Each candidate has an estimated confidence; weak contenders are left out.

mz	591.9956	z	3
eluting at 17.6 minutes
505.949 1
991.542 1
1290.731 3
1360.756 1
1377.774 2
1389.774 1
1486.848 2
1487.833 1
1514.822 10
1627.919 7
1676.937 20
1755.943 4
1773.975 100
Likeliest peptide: PPSLKAVQRIAESHLQ (confidence 0.90)
Modifications: none
Monoisotopic mass: 1772.9897 Da
Share of listed intensity explained: 95%
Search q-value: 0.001
From protein: Protein phosphatase 1 regulatory subunit 1B (Ppp1r1b, Q6J4I0)
Position in protein: 76-91
Species: Rattus norvegicus
Measured neutral mass: 1772.965 Da
Order not shown by the fragments: P2-E12
Labelled peaks:
505.949 1 unknown
991.542 1 unknown
1290.731 3 b12+
1360.756 1 b13-NH3+
1377.774 2 b13+
1389.774 1 unknown
1486.848 2 a14+
1487.833 1 a14+ isotope
1514.822 10 b14+
1627.919 7 b15+
1676.937 20 y15+
1755.943 4 unknown
1773.975 100 precursor+

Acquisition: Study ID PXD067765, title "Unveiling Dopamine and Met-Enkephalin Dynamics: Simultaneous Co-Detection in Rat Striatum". This sample is of Rattus norvegicus origin. Sample conditions: material: striatal slice releasate; extract: C18 microbead capture. Digestion protocol: none (no protease). Source instrument: timsTOF Pro 2.